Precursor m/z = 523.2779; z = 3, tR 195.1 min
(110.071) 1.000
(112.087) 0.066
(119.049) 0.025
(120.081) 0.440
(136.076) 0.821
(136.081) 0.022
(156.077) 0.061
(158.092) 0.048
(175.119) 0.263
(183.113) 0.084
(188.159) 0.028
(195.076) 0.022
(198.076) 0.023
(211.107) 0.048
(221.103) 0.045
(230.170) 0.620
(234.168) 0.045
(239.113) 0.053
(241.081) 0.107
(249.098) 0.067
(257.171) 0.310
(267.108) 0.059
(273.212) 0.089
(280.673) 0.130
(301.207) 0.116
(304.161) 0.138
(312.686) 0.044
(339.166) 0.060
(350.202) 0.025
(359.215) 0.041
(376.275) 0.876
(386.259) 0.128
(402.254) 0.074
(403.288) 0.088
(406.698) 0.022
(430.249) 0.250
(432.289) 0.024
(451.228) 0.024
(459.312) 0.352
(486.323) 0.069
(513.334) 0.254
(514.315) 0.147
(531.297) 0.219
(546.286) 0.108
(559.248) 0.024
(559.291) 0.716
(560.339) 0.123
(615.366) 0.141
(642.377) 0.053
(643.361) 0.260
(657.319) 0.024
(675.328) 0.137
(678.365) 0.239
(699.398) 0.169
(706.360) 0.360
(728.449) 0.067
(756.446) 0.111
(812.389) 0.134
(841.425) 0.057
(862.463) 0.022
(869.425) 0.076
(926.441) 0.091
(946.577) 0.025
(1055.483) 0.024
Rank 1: (+229.16)-AEEFYGEHK(+229.16) (very high, 99%)
Formula: C66[13C]8H108N14[15N]2O21 | Precursor error: +2.2 ppm | Cleavages seen: 8 of 8 | Source protein: Nucleoside diphosphate kinase 6 (CHLRE_16g654300v5, Q69B19) | Order taken from the database: none
Fragment matches:
* 110.071 = Imm-H
* 376.275 = y1
* 136.076 = Imm-Y
* 559.291 = b3
* 230.170 = cleaved tag
* 120.081 = Imm-F
* 706.360 = b4
* 257.171 = y2++
* 513.334 = y2
* 430.249 = b2
* 678.365 = a4
* 531.297 = a3
* 699.398 = y4
* 301.207 = b1
* 926.441 = b6
* 273.212 = a1
* 869.425 = b5
* 402.254 = a2
* 249.098 = internal EH-H2O
* 267.108 = internal EH
* 841.425 = a5
* 642.377 = y3
* 239.113 = internal EH-CO
* 312.686 = y3-H2O++
* 350.202 = y4++
* 1055.483 = b7
* 862.463 = y5

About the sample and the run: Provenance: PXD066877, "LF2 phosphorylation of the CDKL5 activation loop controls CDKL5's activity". Source organism: Chlamydomonas reinhardtii. Sample conditions: method: TMT 6-plex, Q Exactive Plus. Peptides were generated by digestion with trypsin. Fragmentation mode: HCD.